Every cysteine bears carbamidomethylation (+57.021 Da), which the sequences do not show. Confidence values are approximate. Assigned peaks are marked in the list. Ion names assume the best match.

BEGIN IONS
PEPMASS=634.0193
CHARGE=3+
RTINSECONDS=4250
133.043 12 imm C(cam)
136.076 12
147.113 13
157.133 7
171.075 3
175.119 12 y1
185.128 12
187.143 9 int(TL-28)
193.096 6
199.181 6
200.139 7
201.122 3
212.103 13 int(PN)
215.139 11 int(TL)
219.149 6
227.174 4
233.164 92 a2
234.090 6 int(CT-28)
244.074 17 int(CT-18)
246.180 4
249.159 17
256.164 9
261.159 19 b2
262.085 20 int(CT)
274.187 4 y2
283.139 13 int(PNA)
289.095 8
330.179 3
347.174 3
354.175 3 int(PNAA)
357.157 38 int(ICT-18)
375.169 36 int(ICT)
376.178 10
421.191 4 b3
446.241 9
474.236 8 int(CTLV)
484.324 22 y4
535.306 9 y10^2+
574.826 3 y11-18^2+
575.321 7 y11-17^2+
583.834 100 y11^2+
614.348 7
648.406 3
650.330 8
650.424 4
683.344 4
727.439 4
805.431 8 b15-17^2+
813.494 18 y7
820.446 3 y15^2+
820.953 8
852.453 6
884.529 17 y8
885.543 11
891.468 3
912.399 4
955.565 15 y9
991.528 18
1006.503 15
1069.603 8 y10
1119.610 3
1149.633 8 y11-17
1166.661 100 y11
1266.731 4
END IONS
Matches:
1. FICTLVPNAASNKPLVR	0.99
Modified residues: only the fixed ones; Molecular formula: C85H142N24O23S; Monoisotopic mass: 1899.0400 Da; Error: -2.1 ppm; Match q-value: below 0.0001; Protein: tRNA (guanosine(18)-2'-O)-methyltransferase (TRM3, Q07527); Location: 1117-1133; Taxon: Saccharomyces cerevisiae; Measured neutral mass: 1899.036 Da; Order not fixed by the main ion series: F1-I2, T4-V6, S11-K13, P14-L15

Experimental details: Source organism: Saccharomyces cerevisiae. The sample: strain: S288c (ATCC 204508); material: tryptic digest of whole cells with spiked-in protein digests; spike-in mixture: sample 1. Proteolysis: trypsin. Instrument: Q Exactive (fragmentation by HCD).